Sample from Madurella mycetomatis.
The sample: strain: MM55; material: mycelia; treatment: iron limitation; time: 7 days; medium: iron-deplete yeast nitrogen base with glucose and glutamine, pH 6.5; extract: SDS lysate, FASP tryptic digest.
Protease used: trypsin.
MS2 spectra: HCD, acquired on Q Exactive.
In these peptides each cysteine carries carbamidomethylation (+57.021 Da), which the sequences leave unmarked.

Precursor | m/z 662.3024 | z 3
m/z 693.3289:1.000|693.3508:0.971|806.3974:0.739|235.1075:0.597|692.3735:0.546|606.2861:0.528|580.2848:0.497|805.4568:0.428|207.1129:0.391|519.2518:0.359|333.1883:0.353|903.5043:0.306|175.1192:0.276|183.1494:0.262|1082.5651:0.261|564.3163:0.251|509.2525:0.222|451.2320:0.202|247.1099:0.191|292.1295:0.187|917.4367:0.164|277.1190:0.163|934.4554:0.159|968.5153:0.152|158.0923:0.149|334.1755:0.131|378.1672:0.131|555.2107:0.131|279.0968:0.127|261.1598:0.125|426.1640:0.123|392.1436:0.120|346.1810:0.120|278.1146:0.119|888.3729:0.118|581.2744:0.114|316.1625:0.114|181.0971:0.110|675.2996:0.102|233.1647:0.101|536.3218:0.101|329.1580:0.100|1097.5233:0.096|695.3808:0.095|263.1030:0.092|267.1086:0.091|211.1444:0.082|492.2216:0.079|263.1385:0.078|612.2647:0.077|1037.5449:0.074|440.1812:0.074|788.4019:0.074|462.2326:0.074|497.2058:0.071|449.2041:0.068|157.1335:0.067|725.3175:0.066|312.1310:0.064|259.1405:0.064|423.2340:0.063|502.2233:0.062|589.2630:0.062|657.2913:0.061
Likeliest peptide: YAVYDFEYQLSSGEGTR
Est. probability: 99%
Mods: none
Calculated mass: 1983.8850 Da
Precursor error: +0.2 ppm
Backbone bonds with an ion: 11 of 16
Observed mass: 1983.885 Da
Explained peaks:
y1	175.1192
y3	333.1883
y4	462.2326
y5	519.2518
y6	606.2861
y8	806.3974
y9	934.4554
y10	1097.5233
b2	235.1075
b3	334.1755
b5	612.2647
b7	888.3729
y1-NH3	158.0923
y2-NH3	259.1405
y5-NH3	502.2233
y6-NH3	589.2630
y7-H2O	675.2996
y9-NH3	917.4367
b3-H2O	316.1625
a2	207.1129
int(DF)	263.1030
int(VY)	263.1385
int(FE)	277.1190
int(YD)	279.0968
int(YQ)	292.1295
int(VYD)	378.1672
int(DFE)	392.1436
int(YDF)	426.1640
int(FEY)	440.1812
int(AVYD)	449.2041
int(YDFE)	555.2107
Likely co-fragmented peptide: ALEHLQIYNPILAYGNR, 3+, precursor 662.36. Ions: y3 346.1810, b4 451.2320, b5 564.3163, y5 580.2848, b6 692.3735, b7 805.4568, y8 903.5043, b8 968.5153, b9 1082.5651